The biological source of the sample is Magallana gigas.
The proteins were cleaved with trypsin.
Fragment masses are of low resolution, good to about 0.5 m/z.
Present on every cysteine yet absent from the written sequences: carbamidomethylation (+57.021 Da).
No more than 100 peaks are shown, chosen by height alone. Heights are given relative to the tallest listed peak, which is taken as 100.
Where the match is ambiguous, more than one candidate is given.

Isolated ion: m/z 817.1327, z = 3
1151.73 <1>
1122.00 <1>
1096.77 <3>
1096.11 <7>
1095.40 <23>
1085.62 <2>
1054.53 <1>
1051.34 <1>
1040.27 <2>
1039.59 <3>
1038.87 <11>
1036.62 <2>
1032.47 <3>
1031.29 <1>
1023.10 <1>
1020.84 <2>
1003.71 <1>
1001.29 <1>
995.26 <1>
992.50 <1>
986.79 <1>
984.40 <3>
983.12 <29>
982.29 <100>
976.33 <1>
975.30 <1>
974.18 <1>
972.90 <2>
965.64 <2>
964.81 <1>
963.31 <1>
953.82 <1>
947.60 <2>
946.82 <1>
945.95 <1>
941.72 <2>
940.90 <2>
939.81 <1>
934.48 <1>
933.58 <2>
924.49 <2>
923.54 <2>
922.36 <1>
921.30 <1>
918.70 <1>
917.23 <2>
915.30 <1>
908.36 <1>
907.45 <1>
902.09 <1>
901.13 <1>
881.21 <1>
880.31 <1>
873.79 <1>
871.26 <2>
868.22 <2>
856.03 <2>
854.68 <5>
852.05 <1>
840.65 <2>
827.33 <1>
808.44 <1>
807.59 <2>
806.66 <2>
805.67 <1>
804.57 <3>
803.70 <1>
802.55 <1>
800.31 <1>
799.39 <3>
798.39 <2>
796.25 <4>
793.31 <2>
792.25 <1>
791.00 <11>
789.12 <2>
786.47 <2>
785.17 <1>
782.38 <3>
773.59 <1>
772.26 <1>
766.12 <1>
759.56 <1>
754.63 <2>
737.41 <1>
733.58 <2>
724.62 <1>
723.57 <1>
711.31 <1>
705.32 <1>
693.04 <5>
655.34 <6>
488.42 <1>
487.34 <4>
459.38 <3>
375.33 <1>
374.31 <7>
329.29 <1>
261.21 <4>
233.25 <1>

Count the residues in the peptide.
24 residues in total.

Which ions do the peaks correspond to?
y15^2 733.58, y17^2 854.68, y19^2 933.58, y20^2 982.29, y20^3 655.34, y21^2 1038.87, y21^3 693.04, y22^2 1095.40, b2 261.21, b3 374.31, b4 487.34, a4 459.38, b3 M+1 375.33, b4 M+1 488.42

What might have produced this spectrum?
FLLLPSAIEGSQGIVHLATANLGK
Assignment confidence: 99%

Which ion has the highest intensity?
The ion y20^2 gives the peak at m/z 982.29; it corresponds to the last 20 residues (PSAIEGSQGIVHLATANLGK), charge 2+.

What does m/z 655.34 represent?
You are looking at y20^3 at m/z 655.34, which corresponds to the last 20 residues (PSAIEGSQGIVHLATANLGK), charge 3+.